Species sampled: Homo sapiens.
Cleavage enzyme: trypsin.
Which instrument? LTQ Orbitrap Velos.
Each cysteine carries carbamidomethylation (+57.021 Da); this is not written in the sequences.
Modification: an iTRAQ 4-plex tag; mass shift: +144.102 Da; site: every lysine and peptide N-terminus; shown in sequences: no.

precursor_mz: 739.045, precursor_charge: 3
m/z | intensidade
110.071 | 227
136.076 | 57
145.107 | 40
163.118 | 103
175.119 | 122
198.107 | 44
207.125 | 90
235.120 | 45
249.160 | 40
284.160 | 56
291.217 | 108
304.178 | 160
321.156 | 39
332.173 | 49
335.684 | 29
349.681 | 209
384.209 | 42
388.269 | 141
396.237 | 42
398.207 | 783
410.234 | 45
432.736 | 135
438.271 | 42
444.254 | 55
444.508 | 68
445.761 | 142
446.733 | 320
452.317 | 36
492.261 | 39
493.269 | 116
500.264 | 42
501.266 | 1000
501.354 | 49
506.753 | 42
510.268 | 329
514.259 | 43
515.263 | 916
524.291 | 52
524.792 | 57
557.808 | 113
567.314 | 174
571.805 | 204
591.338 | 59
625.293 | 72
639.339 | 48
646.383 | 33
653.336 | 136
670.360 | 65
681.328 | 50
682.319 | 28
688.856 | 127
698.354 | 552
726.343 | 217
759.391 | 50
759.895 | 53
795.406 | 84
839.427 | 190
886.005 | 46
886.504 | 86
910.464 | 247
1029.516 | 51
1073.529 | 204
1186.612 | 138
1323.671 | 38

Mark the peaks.
H immonium	110.071
Y immonium	136.076
whole tag	145.107
y1	175.119
int. PH-CO	207.125
int. PH	235.120
b3++	284.160
y2-NH3	321.156
int. PPH	332.173
b4++	349.681
b5++	398.207
b2	438.271
b6++	446.733
y4-H2O	492.261
b7-NH3++	506.753
y4	510.268
b7++	515.263
b3	567.314
b8++	571.805
y5	625.293
b9++	653.336
a4	670.360
b4-NH3	681.328
b10++	688.856
b4	698.354
y6	726.343
y13++	759.391
y13++ 13C	759.895
b5	795.406
y7	839.427
y8	910.464
b7	1029.516
y9	1073.529
y10	1186.612
y11	1323.671

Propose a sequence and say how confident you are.
RHEMPPHIYAITDTAYR
P(correct): 0.99

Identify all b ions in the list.
b2, b3, b4, b5, b6, b7, b8, b9 and b10.

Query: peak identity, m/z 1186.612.
Ion y10 is the peak at m/z 1186.612: the last 10 residues (IYAITDTAYR), charge 1+.